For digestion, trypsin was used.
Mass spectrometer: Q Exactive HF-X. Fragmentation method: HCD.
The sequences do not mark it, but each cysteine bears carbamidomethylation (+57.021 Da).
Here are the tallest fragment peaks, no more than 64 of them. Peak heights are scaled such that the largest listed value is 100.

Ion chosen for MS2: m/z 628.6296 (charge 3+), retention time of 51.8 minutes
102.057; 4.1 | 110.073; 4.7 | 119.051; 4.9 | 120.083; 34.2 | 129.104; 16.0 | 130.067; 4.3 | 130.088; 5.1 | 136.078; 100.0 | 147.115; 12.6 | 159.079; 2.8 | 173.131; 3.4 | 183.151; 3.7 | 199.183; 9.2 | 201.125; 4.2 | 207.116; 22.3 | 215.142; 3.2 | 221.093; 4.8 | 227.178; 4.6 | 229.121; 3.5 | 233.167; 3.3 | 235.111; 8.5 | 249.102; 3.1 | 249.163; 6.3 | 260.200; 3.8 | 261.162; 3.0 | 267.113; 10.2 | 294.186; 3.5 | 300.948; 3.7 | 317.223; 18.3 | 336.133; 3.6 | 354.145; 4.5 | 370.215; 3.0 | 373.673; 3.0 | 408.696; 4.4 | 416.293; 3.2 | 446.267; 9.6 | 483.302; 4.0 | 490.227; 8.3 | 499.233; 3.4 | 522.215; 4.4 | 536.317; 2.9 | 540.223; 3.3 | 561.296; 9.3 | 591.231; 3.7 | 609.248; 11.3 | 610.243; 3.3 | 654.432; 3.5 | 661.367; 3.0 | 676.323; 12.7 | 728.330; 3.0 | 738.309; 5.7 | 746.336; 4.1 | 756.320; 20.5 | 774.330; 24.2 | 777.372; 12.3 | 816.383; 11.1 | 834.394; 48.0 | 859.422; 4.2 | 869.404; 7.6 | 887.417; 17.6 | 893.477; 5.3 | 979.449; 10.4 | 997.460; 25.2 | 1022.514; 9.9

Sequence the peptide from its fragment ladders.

A neutral mass of 1882.867 Da follows from the precursor at m/z 628.6296 with charge 3+.

The y ions, taken from the C-terminus, build up from water plus a proton (19.018):
y1 147.115: +128.097 = K
y2 260.200: +113.085 = L/I
y3 317.223: +57.023 = G
y4 446.267: +129.044 = E
y5 561.296: +115.029 = D
y6 676.323: +115.027 = tentatively D
y7 777.372: +101.049 = T
y8 834.394: +57.022 = G
y9 997.460: +163.066 = Y
Delta (MH+ - last y): 886.41 = a stretch of undetermined residues

b ladder, starting at 1.007 for a proton, read from the N-terminus:
b2 267.113: +266.106 = a gap, perhaps E + H
b3 354.145: +87.032 = S
b4 540.223: +186.078 = W
b6 774.330: +234.107 = a gap, perhaps A + Y, or F + S, or H + P
b7 887.417: +113.087 = L/I

Putting the steps together: [gap 266.106]SW[gap 234.107]LYGT[gap 115.027]DEGLK. This is not a full sequence. Any L could be I.

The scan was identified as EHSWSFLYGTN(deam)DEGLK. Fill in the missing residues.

266.106: EH, 266.102 by calculation
234.107: SF, 234.100 by calculation
115.027: N(deam), 115.027 by calculation
Peptide mass: 1882.837 Da (calculated).

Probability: 0.99
Peak annotations:
m/z 102.06: a1
m/z 110.07: imm. H
m/z 120.08: imm. F
m/z 129.10: y1-H2O
m/z 130.09: y1-NH3
m/z 136.08: imm. Y
m/z 147.12: y1
m/z 159.08: internal GT
m/z 207.12: internal SF-CO
m/z 221.09: internal YG
m/z 233.17: internal FL-CO
m/z 235.11: internal SF
m/z 249.10: b2-H2O
m/z 260.20: y2
m/z 261.16: internal FL
m/z 267.11: b2
m/z 317.22: y3
m/z 336.13: b3-H2O
m/z 354.15: b3
m/z 408.70: y8-H2O++
m/z 446.27: y4
m/z 490.23: y9-H2O++
m/z 499.23: y9++
m/z 522.22: b4-H2O
m/z 540.22: b4
m/z 561.30: y5
m/z 609.25: b5-H2O
m/z 676.32: y6
m/z 746.34: a6
m/z 756.32: b6-H2O
m/z 774.33: b6
m/z 777.37: y7
m/z 816.38: y8-H2O
m/z 834.39: y8
m/z 859.42: a7
m/z 869.40: b7-H2O
m/z 887.42: b7
m/z 979.45: y9-H2O
m/z 997.46: y9